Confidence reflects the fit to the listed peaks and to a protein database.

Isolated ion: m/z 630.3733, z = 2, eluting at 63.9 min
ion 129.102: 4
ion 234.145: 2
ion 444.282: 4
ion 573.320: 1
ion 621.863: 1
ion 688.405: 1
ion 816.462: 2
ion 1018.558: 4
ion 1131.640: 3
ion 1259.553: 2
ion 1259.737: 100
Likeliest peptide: KLDAFLQPLSK, 90%
Modifications: none
Chemical formula: C59H98N14O16
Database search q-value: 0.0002
Protein match: DNA mismatch repair protein Mlh1 (MLH1, P40692)
Protein positions: 392-402
Residues whose order the peaks leave open: D3-L6, P8-L9, S10-K11
Fragment matches: y1-H2O (129.102), y2 (234.145), y4 (444.282), precursor-NH3^2 (621.863), b6 (688.405), b7 (816.462), y9 (1018.558), y10 (1131.640), precursor (1259.737)

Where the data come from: The biological source of the sample is Homo sapiens. Sample details: run type: fraction series; strain: SK-N-MC expressing HLA-A*02:01; material: cells; health: Ewing sarcoma; treatment: untreated; extract: HLA class I peptides (bb7.2 immunoprecipitation); fraction: 4. Data were acquired on peptides that had not been treated with a protease. Run on Orbitrap Fusion.